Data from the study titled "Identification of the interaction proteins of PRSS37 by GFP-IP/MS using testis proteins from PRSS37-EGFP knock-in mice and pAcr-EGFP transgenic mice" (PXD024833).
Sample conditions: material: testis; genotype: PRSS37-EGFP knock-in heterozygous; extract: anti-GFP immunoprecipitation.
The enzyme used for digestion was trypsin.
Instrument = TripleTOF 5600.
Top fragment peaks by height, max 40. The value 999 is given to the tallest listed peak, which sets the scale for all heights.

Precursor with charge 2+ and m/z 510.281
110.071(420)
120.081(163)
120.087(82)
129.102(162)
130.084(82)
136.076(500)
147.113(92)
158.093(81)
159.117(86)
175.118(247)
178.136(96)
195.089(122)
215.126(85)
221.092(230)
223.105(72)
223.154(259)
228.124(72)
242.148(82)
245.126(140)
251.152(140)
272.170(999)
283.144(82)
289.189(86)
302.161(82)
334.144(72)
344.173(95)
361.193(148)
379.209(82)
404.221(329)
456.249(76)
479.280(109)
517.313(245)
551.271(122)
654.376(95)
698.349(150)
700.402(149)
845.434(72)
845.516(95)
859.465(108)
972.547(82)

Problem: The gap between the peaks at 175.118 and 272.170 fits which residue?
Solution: It works out to 97.052, which fits proline (P) (residue mass 97.053).

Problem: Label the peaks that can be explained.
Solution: 175.118 is y1 +R, 272.170 is y2 +P, 700.402 is y6, 221.092 is b2 +YG, 845.434 is b8, 158.093 is y1-NH3, 136.076 is imm Y

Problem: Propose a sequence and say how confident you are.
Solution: YGVSLIDPR
Est. probability: 99%

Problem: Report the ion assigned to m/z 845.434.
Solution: mz=845.434; ion=b8; description=the first 8 residues (YGVSLIDP), charge 1+